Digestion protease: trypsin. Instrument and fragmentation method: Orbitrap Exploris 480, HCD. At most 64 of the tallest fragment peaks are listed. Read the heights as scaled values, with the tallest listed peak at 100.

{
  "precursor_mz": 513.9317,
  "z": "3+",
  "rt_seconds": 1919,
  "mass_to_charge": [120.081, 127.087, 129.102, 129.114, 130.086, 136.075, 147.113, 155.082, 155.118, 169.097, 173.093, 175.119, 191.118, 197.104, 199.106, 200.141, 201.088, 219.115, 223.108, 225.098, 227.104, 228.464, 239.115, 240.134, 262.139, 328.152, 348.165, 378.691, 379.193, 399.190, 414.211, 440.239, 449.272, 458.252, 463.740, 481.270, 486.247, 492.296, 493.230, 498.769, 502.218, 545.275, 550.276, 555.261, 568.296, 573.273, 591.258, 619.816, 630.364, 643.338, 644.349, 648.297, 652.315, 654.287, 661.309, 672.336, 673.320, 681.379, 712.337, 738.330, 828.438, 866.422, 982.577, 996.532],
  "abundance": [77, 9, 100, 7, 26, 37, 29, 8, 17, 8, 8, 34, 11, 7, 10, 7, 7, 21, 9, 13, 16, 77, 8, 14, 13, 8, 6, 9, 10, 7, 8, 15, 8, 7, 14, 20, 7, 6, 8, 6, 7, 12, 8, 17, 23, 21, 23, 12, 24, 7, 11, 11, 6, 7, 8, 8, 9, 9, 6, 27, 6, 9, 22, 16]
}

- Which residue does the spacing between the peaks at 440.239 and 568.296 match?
  For a gap of 128.057, the match is glutamine (Q), with residue mass 128.059.

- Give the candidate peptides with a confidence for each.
  AFSHTPAFIQHQR
Confidence: secure, 99%

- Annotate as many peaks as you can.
  y1 at 175.119; y3 at 440.239; y4 at 568.296; y5 at 681.379; y6 at 828.438; y8 at 996.532; y8++ at 498.769; b2 at 219.115; b7 at 712.337; a2 at 191.118; immonium F at 120.081; immonium R at 129.114

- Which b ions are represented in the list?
  b2 and b7.

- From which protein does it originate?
  Zinc finger protein 883 (ZNF883, P0CG24), residues 217 to 229.